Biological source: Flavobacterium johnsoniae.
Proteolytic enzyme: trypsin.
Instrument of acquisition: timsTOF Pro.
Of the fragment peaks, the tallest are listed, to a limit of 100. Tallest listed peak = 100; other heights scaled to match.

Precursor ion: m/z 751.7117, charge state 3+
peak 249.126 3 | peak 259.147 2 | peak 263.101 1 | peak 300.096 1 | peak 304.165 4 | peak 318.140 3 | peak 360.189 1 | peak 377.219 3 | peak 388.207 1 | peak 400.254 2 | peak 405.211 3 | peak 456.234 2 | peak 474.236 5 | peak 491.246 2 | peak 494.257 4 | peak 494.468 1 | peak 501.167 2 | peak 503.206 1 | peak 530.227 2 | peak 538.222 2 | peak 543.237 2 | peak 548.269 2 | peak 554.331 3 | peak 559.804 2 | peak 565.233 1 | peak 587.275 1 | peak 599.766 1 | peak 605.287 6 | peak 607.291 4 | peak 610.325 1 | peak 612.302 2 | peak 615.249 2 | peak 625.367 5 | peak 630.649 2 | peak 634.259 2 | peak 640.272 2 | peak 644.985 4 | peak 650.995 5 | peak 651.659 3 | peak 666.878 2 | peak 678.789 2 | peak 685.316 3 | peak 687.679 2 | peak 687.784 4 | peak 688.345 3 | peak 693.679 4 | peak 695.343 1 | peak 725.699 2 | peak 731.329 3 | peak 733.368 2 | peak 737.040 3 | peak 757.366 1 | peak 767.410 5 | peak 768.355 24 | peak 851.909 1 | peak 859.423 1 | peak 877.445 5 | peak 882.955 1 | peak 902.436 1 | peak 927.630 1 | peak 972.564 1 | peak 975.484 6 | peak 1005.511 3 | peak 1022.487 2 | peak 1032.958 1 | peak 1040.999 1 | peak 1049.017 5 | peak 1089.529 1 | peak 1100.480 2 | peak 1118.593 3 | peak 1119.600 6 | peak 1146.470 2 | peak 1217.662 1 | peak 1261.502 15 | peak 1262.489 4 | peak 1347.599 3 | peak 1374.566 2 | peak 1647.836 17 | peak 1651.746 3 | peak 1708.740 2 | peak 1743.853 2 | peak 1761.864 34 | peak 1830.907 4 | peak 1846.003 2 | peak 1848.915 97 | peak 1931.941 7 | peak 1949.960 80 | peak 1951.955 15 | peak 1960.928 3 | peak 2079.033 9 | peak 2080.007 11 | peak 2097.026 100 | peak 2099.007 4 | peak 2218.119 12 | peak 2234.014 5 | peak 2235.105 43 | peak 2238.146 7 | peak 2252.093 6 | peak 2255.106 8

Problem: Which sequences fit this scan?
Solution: GVFTSNDDSLVLQHDAGPPGVK, probability 99%

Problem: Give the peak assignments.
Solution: [(304.17, "b3"), (377.22, "a4"), (400.25, "y4"), (405.21, "b4"), (474.24, "b5-H2O"), (494.26, "y10-H2O++"), (554.33, "y6"), (559.80, "y11++"), (625.37, "y7"), (757.37, "b14++"), (877.45, "y9"), (975.48, "y19++"), (1005.51, "y10"), (1049.02, "y20++"), (1118.59, "y11"), (1217.66, "y12"), (1647.84, "y16"), (1743.85, "y17-H2O"), (1761.86, "y17"), (1830.91, "y18-H2O"), (1848.92, "y18"), (1931.94, "y19-H2O"), (1949.96, "y19"), (2079.03, "y20-H2O"), (2080.01, "y20-NH3"), (2097.03, "y20")]
Probable second peptide in the scan: LDHSEGSFDSADLIYGGDTQK, 3+, precursor 752.34. Ions: y4 491.25, y5 548.27, y6 605.29, y7 768.36, b11 1146.47, b12 1261.50